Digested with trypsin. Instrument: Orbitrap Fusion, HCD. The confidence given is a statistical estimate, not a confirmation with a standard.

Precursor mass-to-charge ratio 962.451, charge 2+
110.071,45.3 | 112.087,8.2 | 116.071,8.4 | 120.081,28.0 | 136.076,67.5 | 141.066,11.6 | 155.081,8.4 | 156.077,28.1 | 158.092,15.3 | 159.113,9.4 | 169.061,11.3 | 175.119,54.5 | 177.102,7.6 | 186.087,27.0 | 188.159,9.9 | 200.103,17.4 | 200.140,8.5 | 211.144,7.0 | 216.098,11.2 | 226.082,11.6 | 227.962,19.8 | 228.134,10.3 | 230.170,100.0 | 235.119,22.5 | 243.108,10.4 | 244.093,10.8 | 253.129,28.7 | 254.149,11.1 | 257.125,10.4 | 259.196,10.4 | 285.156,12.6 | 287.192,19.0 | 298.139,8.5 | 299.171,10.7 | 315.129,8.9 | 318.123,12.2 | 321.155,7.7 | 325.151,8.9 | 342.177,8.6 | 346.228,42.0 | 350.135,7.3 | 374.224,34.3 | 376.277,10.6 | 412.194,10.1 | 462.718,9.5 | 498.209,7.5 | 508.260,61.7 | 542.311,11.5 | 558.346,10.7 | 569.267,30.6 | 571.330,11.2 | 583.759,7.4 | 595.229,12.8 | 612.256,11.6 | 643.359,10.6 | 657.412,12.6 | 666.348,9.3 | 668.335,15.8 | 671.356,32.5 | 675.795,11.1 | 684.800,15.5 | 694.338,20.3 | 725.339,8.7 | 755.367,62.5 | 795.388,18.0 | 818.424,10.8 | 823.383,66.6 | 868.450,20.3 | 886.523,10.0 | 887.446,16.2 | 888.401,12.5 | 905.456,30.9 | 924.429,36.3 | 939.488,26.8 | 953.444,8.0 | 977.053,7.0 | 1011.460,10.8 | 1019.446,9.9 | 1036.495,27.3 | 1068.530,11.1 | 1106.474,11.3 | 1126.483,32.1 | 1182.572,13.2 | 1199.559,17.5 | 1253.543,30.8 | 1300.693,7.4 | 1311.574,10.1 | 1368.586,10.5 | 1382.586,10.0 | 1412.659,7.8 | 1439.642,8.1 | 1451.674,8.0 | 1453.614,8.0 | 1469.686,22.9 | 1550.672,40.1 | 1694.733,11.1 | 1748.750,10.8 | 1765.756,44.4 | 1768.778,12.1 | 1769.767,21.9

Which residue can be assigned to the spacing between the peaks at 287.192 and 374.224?
The peaks are 87.032 apart, matching serine (S) with residue mass 87.032.

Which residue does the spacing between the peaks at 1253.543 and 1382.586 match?
Gap: 129.043 | Match: glutamate (E) | Residue mass: 129.043

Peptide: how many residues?
It has 14 residues.

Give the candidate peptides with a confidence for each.
1. (tmt)-GSPAEFSMYLNYC(cam)R | almost certain, 99%

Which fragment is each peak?
cleaved tag 230.17; immonium Y 136.08; y1 175.12; a2 346.23; y12 1550.67; b2 374.22; b5 671.36; b7 905.46; y9 1253.54; immonium F 120.08; b8 1036.50; b1 287.19; b9 1199.56; b7-H2O 887.45; y1-NH3 158.09; y4-NH3 595.23; y6 888.40; y2-NH3 318.12; y4 612.26; b4 542.31; y8 1106.47; b6 818.42; a5 643.36; a1 259.20; y10 1382.59; y7 1019.45; y5 725.34; internal-PAE 298.14; immonium R-NH3 112.09; parent-H2O(2+) 953.44; y11 1453.61; y3 498.21

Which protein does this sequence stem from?
Casein kinase I isoform alpha (CkIalpha, P54367), residues 254 to 267.

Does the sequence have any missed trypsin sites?
No missed sites.